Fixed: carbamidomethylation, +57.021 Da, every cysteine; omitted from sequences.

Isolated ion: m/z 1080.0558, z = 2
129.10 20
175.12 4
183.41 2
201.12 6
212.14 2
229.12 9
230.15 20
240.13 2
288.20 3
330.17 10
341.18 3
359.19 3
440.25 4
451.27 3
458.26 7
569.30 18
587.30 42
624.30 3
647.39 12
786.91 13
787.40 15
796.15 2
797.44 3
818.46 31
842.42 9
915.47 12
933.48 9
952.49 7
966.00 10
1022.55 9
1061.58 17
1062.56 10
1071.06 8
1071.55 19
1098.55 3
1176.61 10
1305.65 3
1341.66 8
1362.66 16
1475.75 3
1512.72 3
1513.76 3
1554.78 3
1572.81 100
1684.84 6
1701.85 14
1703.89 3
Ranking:
- DLTKEPLGEDKDGNPVYLR [99%]
PTMs: none | Chemical formula: C94H151N25O33 | Theoretical neutral mass: 2158.0906 Da | Precursor mass error: +3.0 ppm | Share of listed intensity explained: 87% | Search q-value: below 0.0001 | Source protein: Aconitate hydratase (acnA, Q57FS8) | Location: 568-586 | Observed mass: 2158.097 Da
Ions assigned:
y1	175.12
a2	201.12
int. TK-H2O	212.14
b2	229.12
int. TK	230.15
y2	288.20
b3	330.17
int. TKE-H2O	341.18
int. TKE	359.19
b4-H2O	440.25
y3	451.27
b4	458.26
b5-H2O	569.30
b5	587.30
y5	647.39
y14^2	786.91
b7	797.44
y7	818.46
y15-H2O^2	842.42
y16^2	915.47
y8	933.48
y17^2	966.00
y18^2	1022.55
y9	1061.58
precursor-H2O^2	1071.06
precursor-NH3^2	1071.55
b10	1098.55
y10	1176.61
y11	1305.65
b12	1341.66
y12	1362.66
y13	1475.75
b14	1512.72
y14	1572.81
y15-NH3	1684.84
y15	1701.85

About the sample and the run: Sample from Brucella abortus. Experimental condition: strain: 104-M; material: cells. Digested with trypsin. The instrument was Q Exactive.